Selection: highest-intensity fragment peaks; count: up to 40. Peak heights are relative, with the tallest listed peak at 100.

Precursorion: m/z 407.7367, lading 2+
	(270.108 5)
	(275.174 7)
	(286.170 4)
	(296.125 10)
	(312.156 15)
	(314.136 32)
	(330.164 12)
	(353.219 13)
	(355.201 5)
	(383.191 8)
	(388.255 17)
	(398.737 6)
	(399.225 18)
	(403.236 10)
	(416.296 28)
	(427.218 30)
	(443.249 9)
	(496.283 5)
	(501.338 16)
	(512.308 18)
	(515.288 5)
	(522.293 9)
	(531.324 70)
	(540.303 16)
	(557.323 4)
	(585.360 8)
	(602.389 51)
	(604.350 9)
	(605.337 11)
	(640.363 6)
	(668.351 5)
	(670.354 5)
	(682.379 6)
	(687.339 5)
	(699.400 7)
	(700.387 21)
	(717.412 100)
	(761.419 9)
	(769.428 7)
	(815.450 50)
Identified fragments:
| m/z | ion |
|---|---|
| 275.17 | y2 |
| 296.13 | b3-H2O |
| 312.16 | internal DTI-H2O |
| 314.14 | b3 |
| 330.16 | internal DTI |
| 388.26 | y3 |
| 398.74 | parent-H2O²⁺ |
| 399.23 | parent-NH3²⁺ |
| 427.22 | b4 |
| 443.25 | internal DTIL |
| 501.34 | y4 |
| 512.31 | a5 |
| 522.29 | b5-H2O |
| 540.30 | b5 |
| 585.36 | y5-NH3 |
| 602.39 | y5 |
| 699.40 | y6-H2O |
| 700.39 | y6-NH3 |
| 717.41 | y6 |
Likeliest peptide: PDTILQK
Confidence: 99%
Modified residues: none
Chemical formula: C36H63N9O12
Share of listed intensity explained: 60%
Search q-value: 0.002
Cleavage: one end was not made by the enzyme

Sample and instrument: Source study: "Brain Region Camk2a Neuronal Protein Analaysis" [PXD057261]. The sample is from Mus musculus. Conditions of this sample: extract: BONCAT-labelled protein enrichment (DBCO beads). The digest was prepared with trypsin. Measurements were performed with timsTOF Pro as the instrument.